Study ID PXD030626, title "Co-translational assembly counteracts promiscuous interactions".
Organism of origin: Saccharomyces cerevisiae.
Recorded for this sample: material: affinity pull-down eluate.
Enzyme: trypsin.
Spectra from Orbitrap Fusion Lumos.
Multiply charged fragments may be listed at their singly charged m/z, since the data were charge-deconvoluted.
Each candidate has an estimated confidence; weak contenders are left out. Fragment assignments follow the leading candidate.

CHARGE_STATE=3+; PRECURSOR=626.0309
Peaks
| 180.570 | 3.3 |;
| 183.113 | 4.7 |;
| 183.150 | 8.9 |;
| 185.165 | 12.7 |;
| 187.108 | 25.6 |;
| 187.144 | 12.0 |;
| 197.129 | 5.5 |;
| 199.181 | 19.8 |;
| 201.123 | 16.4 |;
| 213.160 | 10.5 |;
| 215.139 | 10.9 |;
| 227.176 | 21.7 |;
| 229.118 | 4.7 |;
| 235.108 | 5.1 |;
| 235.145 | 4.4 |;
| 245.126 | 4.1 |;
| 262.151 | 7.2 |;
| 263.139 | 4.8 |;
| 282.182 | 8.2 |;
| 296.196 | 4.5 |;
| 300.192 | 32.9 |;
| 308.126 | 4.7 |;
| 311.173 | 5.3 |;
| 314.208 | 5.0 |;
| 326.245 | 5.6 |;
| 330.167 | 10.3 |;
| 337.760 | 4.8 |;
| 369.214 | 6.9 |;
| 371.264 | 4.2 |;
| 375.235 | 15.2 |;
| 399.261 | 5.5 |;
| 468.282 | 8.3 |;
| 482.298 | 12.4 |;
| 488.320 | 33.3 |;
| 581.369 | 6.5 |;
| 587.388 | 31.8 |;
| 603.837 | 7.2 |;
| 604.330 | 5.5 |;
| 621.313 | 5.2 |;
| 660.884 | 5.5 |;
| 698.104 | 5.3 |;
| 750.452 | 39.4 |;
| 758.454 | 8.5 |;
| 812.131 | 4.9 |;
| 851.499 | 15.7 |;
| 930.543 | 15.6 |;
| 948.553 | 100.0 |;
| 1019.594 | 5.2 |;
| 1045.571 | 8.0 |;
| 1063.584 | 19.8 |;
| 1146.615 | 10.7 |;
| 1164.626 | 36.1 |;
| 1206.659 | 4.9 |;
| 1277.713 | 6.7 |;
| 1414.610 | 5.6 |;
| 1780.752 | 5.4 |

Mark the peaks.
183.113 (int(SI-H2O)), 185.165 (int(VL-CO)), 187.108 (b2), 187.144 (int(IT-CO)), 197.129 (int(IT-H2O)), 199.181 (int(II-CO)), 201.123 (int(SI)), 213.160 (int(VL)), 215.139 (int(IT)), 227.176 (int(II)), 235.145 (int(YV-CO)), 245.126 (y2-NH3), 262.151 (y2), 263.139 (int(YV)), 282.182 (b3-H2O), 296.196 (int(SII-H2O)), 300.192 (b3), 314.208 (int(SII)), 326.245 (int(VLL)), 330.167 (int(ITD)), 371.264 (a4), 375.235 (y3), 399.261 (b4), 468.282 (b5-H2O), 488.320 (y4), 581.369 (b6-H2O), 587.388 (y5), 750.452 (y6), 851.499 (y7), 930.543 (y8-H2O), 948.553 (y8), 1045.571 (y9-H2O), 1063.584 (y9), 1146.615 (y10-H2O), 1164.626 (y10), 1277.713 (y11)

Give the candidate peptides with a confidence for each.
SVLVSIITDPTYVLLSR
Confidence: 0.99

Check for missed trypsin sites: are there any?
The peptide contains none.

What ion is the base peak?
Peak m/z 948.553 -> y8: the last 8 residues (PTYVLLSR), charge 1+.

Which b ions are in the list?
b2, b3 and b4.

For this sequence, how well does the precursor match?
Using the theoretical m/z of 626.0312, one obtains an error of -0.4 ppm.